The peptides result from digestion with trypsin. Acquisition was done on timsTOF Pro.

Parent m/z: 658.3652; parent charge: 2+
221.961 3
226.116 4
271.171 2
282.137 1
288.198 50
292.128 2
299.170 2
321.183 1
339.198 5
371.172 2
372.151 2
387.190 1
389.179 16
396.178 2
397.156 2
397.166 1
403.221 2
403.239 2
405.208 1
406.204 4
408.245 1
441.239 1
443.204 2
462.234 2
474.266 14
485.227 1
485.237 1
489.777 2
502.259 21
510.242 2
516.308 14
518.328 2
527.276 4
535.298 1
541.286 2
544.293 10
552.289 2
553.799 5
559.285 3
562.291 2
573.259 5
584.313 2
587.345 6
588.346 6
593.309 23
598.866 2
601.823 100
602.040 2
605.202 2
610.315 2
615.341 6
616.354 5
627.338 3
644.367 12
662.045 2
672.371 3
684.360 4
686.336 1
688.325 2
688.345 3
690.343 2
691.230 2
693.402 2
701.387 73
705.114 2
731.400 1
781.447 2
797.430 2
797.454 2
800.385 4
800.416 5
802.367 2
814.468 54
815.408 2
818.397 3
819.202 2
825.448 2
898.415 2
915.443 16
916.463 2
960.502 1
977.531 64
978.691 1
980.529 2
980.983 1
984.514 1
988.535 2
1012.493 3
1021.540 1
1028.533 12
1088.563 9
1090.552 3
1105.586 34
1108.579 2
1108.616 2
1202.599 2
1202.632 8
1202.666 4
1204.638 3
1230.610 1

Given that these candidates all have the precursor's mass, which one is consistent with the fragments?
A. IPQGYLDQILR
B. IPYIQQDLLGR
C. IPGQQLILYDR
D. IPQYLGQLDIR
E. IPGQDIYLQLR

The answer is D.

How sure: secure
Fragment assignments:
| m/z | ion |
|---|---|
| 601.823 | y10++ |
| 701.387 | y6+ |
| 977.531 | y8+ |
| 814.468 | y7+ |
| 288.198 | y2+ |
| 1105.586 | y9+ |
| 593.309 | y10-NH3++ |
| 502.259 | b4+ |
| 389.179 | internal PQY |
| 516.308 | y4+ |
| 474.266 | a4+ |
| 644.367 | y5+ |
| 1028.533 | b9+ |
| 544.293 | y9-H2O++ |
| 1088.563 | y9-NH3+ |
| 1202.632 | y10+ |
| 615.341 | b5+ |
| 587.345 | a5+ |
| 800.416 | b7+ |
| 339.198 | b3+ |
| 226.116 | internal PQ |
| 684.360 | y6-NH3+ |
| 627.338 | y5-NH3+ |
| 672.371 | b6+ |
| 559.285 | internal PQYLG |
| 797.454 | y7-NH3+ |
| 299.170 | internal LGQ |
| 403.221 | y3+ |
| 292.128 | internal QY |
| 271.171 | y2-NH3+ |
| 321.183 | b3-H2O+ |
| 485.237 | b4-NH3+ |
| 960.502 | y8-NH3+ |
| 405.208 | internal QYL |